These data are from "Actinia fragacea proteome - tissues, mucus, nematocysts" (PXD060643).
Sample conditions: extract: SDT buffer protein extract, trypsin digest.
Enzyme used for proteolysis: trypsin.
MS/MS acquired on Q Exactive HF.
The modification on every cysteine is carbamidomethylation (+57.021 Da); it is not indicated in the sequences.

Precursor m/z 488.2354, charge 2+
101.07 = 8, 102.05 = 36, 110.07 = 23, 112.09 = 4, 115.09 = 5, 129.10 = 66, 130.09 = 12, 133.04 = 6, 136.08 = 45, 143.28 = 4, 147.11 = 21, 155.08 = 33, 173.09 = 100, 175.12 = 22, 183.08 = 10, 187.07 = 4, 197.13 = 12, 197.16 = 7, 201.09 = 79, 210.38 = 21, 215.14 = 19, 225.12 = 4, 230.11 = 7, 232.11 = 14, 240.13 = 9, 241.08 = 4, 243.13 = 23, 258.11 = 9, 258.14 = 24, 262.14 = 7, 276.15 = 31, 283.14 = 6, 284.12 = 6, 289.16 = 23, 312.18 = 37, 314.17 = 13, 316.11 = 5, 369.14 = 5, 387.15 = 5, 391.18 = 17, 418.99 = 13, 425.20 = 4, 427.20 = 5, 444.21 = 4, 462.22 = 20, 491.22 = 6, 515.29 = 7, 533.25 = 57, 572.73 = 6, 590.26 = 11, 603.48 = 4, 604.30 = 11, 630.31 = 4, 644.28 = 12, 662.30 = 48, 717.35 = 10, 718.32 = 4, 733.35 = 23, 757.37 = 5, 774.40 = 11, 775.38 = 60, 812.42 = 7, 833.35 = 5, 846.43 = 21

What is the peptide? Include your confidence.
AELEAADEK - 0.99

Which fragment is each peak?
mz,ion
173.09,a(2)
201.09,b(2)
129.10,y(1)-18
775.38,y(7)
533.25,y(5)
662.30,y(6)
102.05,immonium E
276.15,y(2)
258.14,y(2)-18
243.13,internal-EL
147.11,y(1)
462.22,y(4)
215.14,internal-EL-28
391.18,y(3)
314.17,b(3)
644.28,y(6)-18
130.09,y(1)-17
183.08,b(2)-18
258.11,internal-AAD
387.15,internal-EAAD
757.37,y(7)-18
316.11,internal-ADE
425.20,b(4)-18
444.21,y(4)-18
225.12,internal-EL-18
187.07,internal-AD
Probable co-eluting peptide: KLELSDNR [z=2] - y(1) 175.12, y(2) 289.16, y(4) 491.22, y(5) 604.30, y(6) 733.35, y(7) 846.43